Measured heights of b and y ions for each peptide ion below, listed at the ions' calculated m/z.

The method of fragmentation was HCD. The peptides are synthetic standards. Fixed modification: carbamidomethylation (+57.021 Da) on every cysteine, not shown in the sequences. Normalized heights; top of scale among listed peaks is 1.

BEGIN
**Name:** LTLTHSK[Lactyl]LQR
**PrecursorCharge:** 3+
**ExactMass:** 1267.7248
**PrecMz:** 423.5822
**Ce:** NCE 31
578.3276	1.000 = y9^2+
420.7379	0.825 = y6^2+
471.2618	0.781 = y7^2+
703.4097	0.543 = y5
527.8038	0.531 = y8^2+
215.1390	0.424 = b2
175.1190	0.241 = y1
840.4686	0.209 = y6
941.5163	0.189 = y7
416.2616	0.140 = y3
616.3777	0.130 = y4
303.1775	0.115 = y2
853.4778	0.020 = b7
547.8138	0.011 = b9^2+
1054.6003	0.006 = y8
427.2425	0.005 = b7^2+
308.6925	0.003 = y4^2+
208.6344	0.003 = y3^2+
566.3297	0.001 = b5
END

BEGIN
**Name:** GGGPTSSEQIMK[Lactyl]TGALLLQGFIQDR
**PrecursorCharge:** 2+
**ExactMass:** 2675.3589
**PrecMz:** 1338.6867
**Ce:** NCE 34
1431.7954	1.000 = y13
1330.7478	0.929 = y12
735.3784	0.686 = y6
1762.9520	0.683 = y15
976.5211	0.658 = y8
175.1190	0.631 = y1
863.4370	0.536 = y7
1089.6051	0.502 = y9
1631.9115	0.498 = y14
1202.6892	0.360 = y10
418.2045	0.267 = y3
531.2885	0.243 = y4
1876.0361	0.214 = y16
1273.7263	0.164 = y11
914.4214	0.140 = b10
801.3373	0.135 = b9
290.1459	0.128 = y2
678.3569	0.126 = y5
457.2041	0.111 = b6
370.1721	0.106 = b5
673.2787	0.068 = b8
1045.4619	0.052 = b11
544.2361	0.040 = b7
1245.5780	0.035 = b12
269.1244	0.029 = b4
END

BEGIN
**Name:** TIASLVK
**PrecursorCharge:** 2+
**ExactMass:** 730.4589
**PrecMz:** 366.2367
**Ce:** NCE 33
517.3344	1.000 = y5
246.1812	0.749 = y2
147.1128	0.743 = y1
215.1390	0.398 = b2
446.2973	0.276 = y4
359.2653	0.115 = y3
630.4185	0.098 = y6
END

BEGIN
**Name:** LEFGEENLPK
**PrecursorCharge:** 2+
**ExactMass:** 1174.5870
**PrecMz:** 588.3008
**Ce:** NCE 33
933.4677	1.000 = y8
243.1339	0.775 = b2
786.3992	0.636 = y7
244.1656	0.570 = y2
147.1128	0.182 = y1
1062.5103	0.174 = y9
600.3351	0.170 = y5
729.3777	0.137 = y6
471.2926	0.121 = y4
357.2496	0.096 = y3
467.2375	0.054 = y8^2+
819.3519	0.029 = b7
390.2024	0.021 = b3
447.2238	0.015 = b4
END

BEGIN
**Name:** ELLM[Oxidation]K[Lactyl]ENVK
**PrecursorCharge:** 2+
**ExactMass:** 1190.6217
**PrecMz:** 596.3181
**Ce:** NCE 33
689.3828	1.000 = y5
836.4182	0.953 = y6
356.2180	0.728 = b3
243.1339	0.596 = b2
147.1128	0.398 = y1
949.5023	0.328 = y7
503.2534	0.241 = b4
360.2242	0.205 = y3
489.2667	0.179 = y4
475.2548	0.113 = y7^2+
246.1812	0.100 = y2
418.7128	0.089 = y6^2+
END

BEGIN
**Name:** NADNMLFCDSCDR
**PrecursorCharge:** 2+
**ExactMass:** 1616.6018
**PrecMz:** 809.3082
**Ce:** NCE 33
959.3346	1.000 = y7
1072.4187	0.730 = y8
175.1190	0.483 = y1
812.2662	0.482 = y6
537.2086	0.387 = y4
186.0873	0.293 = b2
1203.4591	0.226 = y9
301.1143	0.206 = b3
1432.5291	0.202 = y11
1317.5021	0.156 = y10
652.2355	0.136 = y5
546.1977	0.126 = b5
415.1572	0.113 = b4
966.3808	0.074 = b8
END

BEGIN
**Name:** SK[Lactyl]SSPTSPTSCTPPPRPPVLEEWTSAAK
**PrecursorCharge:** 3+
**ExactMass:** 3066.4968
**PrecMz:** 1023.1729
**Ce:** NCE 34
288.1554	1.000 = b2
887.9780	0.496 = y16^2+
375.1874	0.397 = b3
147.1128	0.360 = y1
1774.9486	0.302 = y16
376.2191	0.227 = y4
218.1499	0.186 = y2
END